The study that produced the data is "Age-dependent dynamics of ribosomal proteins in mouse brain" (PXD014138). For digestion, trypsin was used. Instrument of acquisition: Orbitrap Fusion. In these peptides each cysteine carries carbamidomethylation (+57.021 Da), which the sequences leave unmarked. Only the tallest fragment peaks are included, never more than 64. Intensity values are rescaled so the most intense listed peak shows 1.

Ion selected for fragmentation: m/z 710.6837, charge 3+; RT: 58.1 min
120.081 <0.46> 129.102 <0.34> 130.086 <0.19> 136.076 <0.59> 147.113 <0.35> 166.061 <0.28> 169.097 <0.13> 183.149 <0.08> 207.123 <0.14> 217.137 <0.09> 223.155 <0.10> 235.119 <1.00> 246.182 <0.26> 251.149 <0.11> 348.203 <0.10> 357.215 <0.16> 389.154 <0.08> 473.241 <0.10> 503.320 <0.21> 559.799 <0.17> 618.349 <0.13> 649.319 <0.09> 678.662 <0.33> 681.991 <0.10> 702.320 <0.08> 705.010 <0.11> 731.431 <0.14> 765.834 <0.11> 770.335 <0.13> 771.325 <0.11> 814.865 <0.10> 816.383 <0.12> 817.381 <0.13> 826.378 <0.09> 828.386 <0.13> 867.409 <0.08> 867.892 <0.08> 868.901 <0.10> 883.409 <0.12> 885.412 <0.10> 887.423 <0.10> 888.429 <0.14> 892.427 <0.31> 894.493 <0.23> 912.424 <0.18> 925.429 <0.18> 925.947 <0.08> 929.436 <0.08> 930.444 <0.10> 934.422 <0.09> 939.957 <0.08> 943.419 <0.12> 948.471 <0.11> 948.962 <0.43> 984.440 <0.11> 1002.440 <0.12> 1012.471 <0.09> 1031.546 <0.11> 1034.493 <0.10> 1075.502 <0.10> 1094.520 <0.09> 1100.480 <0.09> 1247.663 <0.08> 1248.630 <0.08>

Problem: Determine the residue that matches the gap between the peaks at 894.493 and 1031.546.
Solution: Gap of 137.053 observed, consistent with residue mass 137.059 for histidine (H).

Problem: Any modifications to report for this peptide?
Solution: No modification to report.

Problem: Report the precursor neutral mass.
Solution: M = (m/z − 1.00728) × 3 = 2129.029 Da.

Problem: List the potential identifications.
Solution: PHLCDFLESHYLDKEVK
Estimated probability: 0.99

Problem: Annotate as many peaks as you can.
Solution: 120.081 Imm-F; 129.102 y1-18; 130.086 y1-17; 136.076 Imm-Y; 147.113 y1; 207.123 a2; 223.155 int HL-28; 235.119 b2; 246.182 y2; 251.149 int HL; 348.203 b3; 357.215 y3-18; 503.320 y4; 559.799 y9^2+; 618.349 y5; 705.010 parent-17^3+; 731.431 y6; 770.335 b6; 883.409 b7; 894.493 y7; 934.422 b15-17^2+; 939.957 y15-17^2+; 948.471 y15^2+; 1012.471 b8; 1031.546 y8

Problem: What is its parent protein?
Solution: Ferritin light chain 1 (Ftl1, P29391), residues 124 to 140; it is shared, with other genes numbering 4.

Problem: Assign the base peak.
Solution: You are looking at b2 at m/z 235.119, which corresponds to the first 2 residues (PH), charge 1+.

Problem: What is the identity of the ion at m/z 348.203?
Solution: Peak at m/z 348.203, assigned b3: the first 3 residues (PHL), charge 1+.

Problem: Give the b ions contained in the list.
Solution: b2, b3, b6, b7 and b8.